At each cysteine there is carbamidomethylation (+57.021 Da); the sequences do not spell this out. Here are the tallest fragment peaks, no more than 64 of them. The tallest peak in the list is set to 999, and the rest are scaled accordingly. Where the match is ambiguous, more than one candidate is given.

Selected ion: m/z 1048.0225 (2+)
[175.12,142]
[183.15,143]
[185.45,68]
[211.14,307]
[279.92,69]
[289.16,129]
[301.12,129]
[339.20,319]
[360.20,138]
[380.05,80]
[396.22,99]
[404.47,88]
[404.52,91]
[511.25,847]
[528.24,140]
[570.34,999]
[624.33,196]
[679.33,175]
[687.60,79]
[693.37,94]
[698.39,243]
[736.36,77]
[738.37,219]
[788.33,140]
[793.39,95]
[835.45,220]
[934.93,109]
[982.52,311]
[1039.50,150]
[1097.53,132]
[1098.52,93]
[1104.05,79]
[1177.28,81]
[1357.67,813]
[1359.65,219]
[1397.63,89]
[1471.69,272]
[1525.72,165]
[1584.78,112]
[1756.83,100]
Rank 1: (+26.02)-IAQGDLNPYDFHQPLANR [probable, 90%]
Mods: an acetaldehyde adduct on the N-terminus
Calculated mass: 2094.0283 Da
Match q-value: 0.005
Source protein: Exodeoxyribonuclease 1 (EXO1, P39875)
Location: 345-362
Taxon: Saccharomyces cerevisiae
Precursor neutral mass: 2094.030 Da
Peak annotations: y1 (175.12), y2 (289.16), y3 (360.20), y5 (570.34), y6 (698.39), y8 (982.52), y9 (1097.53), y11 (1357.67), y11 2+ (679.33), y12 (1471.69), y12 2+ (736.36), y13 (1584.78), y15 (1756.83), b2 (211.14), b3 (339.20), b4 (396.22), b5 (511.25), b6 (624.33), b7 (738.37), b8 (835.45), b12 (1397.63), b13 (1525.72), a2 (183.15), prec-NH3 2+ (1039.50), int. QGD (301.12), int. PYDFHQ (788.33)

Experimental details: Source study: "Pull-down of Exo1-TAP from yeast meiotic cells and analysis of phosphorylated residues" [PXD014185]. Organism: Saccharomyces cerevisiae. Study of how the Cdc5 kinase phosphorylates the nuclease Exo1 during meiotic recombination in budding yeast. TAP-tagged Exo1 was pulled down from synchronous ndt80-deleted meiotic cells after induction of CDC5, and the gel band was analysed to map phosphorylated residues. The sample: strain: VBD2070; material: meiotic cells; genotype: ndt80 deletion, Exo1-TAP, inducible CDC5; treatment: CDC5 induction; time: 8 h 15 min in meiosis (1 h 15 min after CDC5 induction); medium: sporulation medium; extract: Exo1-TAP pull-down, excised gel band. The peptides come from proteins digested with trypsin. Spectra were recorded on Q Exactive HF-X using HCD fragmentation.